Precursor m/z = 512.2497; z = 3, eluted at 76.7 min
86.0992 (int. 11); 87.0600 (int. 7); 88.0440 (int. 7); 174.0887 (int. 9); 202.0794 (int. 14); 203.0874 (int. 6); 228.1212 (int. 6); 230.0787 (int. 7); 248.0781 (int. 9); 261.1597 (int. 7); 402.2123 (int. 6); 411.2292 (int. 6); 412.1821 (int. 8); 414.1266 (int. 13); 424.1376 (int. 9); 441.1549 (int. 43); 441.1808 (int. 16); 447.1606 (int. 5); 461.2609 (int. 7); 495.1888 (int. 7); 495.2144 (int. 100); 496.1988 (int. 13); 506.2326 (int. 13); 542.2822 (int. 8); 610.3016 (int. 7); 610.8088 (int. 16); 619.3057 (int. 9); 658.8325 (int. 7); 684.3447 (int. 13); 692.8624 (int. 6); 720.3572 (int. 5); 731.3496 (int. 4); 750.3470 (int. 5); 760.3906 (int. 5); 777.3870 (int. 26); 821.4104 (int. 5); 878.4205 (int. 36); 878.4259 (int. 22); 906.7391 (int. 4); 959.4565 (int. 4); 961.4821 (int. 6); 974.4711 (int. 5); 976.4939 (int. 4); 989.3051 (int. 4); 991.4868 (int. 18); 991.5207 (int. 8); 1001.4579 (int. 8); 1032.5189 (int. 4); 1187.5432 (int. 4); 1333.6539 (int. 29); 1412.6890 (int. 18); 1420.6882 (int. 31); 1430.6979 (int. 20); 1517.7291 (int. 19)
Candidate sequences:
#1 NSNDLIGHSHAQNK - near certain
Mods: none
Calculated monoisotopic mass: 1533.7284 Da
Error: -0.7 ppm
Intensity explained: 28%
Bonds covered: 8 of 13
Protein match: 7-cyano-7-deazaguanine synthase (queC, O25356)
Location: 78-91
Protein's organism: Helicobacter pylori
Measured neutral mass: 1533.727 Da
Assignments: 261.16 is y2 +NK | 684.34 is y6 | 821.41 is y7 +H | 878.42 is y8 +G | 991.52 is y9 +I | 610.30 is y11++ +DL | 1333.65 is y12 +N | 1420.69 is y13 +S | 202.08 is b2 +NS | 974.47 is y9-NH3 | 658.83 is y12-NH3++ | 414.13 is b4-NH3 | 174.09 is a2 | 86.10 is immonium L/I

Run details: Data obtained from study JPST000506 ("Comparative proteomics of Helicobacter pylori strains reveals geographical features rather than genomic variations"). Cleaved with trypsin.